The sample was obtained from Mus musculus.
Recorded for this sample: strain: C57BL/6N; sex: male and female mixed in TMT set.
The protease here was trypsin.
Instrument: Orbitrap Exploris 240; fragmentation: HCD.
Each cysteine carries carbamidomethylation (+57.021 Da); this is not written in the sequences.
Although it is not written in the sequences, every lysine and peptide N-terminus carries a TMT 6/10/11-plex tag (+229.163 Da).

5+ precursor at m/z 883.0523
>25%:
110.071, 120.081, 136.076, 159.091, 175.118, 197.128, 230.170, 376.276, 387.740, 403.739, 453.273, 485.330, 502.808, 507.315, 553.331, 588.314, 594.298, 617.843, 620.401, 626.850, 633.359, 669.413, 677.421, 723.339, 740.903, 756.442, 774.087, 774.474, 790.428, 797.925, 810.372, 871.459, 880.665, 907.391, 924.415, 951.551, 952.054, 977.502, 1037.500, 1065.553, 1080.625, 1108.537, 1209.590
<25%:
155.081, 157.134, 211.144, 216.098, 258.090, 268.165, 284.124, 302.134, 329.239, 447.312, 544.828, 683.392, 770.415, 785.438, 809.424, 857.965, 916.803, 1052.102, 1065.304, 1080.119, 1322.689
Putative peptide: AALPSHVVTM[Oxidation]LDNFPTNLHPMSQLSAAITALNSESNFAR - 99%
Modified residues: oxidation on M10 | Chemical formula: C190[13C]4H309N52[15N]O60S2 | Matched intensity: 48% | Protein match: Citrate synthase, mitochondrial (Cs, Q9CZU6) | Neutral mass: 4410.225 Da | Residues the ladder does not order: A1-L3, P4-S5, P15-I28, S35-A38
Peak labels: 175.118 y1, 594.298 y5, 723.339 y6, 810.372 y7, 924.415 y8, 1037.500 y9, 1108.537 y10, 1209.590 y11, 485.330 b3, 669.413 b5, 403.739 b6(2+), 453.273 b7(2+), 502.808 b8(2+), 553.331 b9(2+), 626.850 b10(2+), 683.392 b11(2+), 740.903 b12(2+), 797.925 b13(2+), 871.459 b14(2+), 907.391 y8-NH3, 617.843 b10-H2O(2+), 211.144 internal-LP, 216.098 internal-TN, 110.071 Imm-H, 120.081 Imm-F, 230.170 intact tag